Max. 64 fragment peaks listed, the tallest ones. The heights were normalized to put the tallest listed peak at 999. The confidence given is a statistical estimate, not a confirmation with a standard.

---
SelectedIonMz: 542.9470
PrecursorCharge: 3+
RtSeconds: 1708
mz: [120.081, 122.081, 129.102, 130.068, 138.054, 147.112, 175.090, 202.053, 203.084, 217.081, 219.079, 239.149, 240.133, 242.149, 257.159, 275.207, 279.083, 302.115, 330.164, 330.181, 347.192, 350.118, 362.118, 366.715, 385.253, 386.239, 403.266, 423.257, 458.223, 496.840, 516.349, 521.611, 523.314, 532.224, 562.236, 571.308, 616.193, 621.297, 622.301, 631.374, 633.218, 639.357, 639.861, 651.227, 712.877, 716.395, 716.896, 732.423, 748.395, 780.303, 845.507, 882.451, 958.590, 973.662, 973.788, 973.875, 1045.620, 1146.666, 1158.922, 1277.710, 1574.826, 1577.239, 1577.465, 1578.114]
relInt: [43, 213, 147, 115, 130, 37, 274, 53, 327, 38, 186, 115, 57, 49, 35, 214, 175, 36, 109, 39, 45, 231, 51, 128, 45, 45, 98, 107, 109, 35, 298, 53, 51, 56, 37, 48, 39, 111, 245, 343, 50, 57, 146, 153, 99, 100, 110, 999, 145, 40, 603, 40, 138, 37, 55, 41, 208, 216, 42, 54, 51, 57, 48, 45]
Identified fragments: 129.102 y1-18; 147.112 y1; 175.090 a2; 203.084 b2; 217.081 internal-TD; 219.079 internal-AM[Oxidation]; 242.149 internal-LQ; 257.159 internal-QK; 275.207 y2; 279.083 internal-M[Oxidation]M; 330.164 internal-ITD; 350.118 b3; 366.715 y6^2+; 385.253 y3-18; 386.239 y3-17; 403.266 y3; 423.257 y7^2+; 458.223 internal-TDLQ; 516.349 y4; 521.611 precursor-64^3+; 523.314 y9^2+; 631.374 y5; 639.357 y11^2+; 651.227 b6-18; 712.877 y12^2+; 716.395 y13-64^2+; 716.896 y13-64^2+ iso1; 732.423 y6; 748.395 y13^2+; 845.507 y7; 958.590 y8; 1045.620 y9; 1146.666 y10; 1277.710 y11
Peptide: MAM[Oxidation]MTSIITDLQKK (prob. 0.98)
Modified residues: oxidation on M3 | Elemental formula: C68H123N17O22S3 | Monoisotopic mass: 1625.8191 Da | Explained intensity: 74% | Protein's organism: Spironucleus salmonicida | Measured neutral mass: 1625.819 Da | Order not shown by the fragments: none

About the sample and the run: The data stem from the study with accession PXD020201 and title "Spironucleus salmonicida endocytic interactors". Species sampled: Spironucleus salmonicida. Recorded for this sample: extract: native anti-HA co-immunoprecipitation eluate. The digestion used trypsin. Spectra from Orbitrap Fusion Lumos.